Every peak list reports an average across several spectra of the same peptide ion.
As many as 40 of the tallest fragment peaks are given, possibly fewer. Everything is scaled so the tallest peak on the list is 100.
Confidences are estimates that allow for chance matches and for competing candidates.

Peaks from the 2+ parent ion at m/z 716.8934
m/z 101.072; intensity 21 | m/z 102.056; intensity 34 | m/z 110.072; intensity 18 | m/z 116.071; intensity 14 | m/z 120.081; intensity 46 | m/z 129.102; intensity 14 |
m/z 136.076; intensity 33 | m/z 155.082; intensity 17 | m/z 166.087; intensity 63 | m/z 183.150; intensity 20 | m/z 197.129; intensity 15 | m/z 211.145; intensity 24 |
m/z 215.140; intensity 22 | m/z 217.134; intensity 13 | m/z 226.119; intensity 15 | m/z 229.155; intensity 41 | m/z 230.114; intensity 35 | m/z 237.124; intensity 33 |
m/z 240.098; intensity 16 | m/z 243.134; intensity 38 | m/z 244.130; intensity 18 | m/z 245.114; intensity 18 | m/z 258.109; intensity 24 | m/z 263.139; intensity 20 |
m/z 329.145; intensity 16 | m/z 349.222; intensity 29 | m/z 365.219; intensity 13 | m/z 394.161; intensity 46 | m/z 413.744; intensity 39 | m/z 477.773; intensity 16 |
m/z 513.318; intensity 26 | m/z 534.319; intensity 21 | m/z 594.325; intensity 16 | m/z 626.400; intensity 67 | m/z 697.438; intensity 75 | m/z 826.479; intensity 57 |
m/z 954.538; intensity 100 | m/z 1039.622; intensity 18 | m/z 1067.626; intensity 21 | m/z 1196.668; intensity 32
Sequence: RAATILAEQLEAF (almost certain)
Mods: none; Formula: C64H105N17O20; Backbone bonds with an ion: 8 of 12; Protein match: DNA-directed RNA polymerase subunit alpha (rpoA, P0A7Z4); Residues: 219-231; Taxon: Escherichia coli
Annotation:
m/z 166.087: y1
m/z 237.124: y2
m/z 513.318: b5
m/z 626.400: b6
m/z 697.438: b7
m/z 349.222: b7++
m/z 826.479: b8
m/z 413.744: b8++
m/z 954.538: b9
m/z 477.773: b9++
m/z 1067.626: b10
m/z 534.319: b10++
m/z 1196.668: b11
m/z 1039.622: a10
m/z 197.129: internal-TI-H2O
m/z 215.140: internal-TI
m/z 226.119: internal-AAT-H2O
m/z 230.114: internal-EQ-CO
m/z 240.098: internal-EQ-H2O
m/z 243.134: internal-LE
m/z 244.130: internal-AAT
m/z 258.109: internal-EQ
m/z 329.145: internal-AEQ
m/z 101.072: immonium Q
m/z 102.056: immonium E
m/z 120.081: immonium F

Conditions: Sample: Escherichia coli. Fragmentation mode: HCD.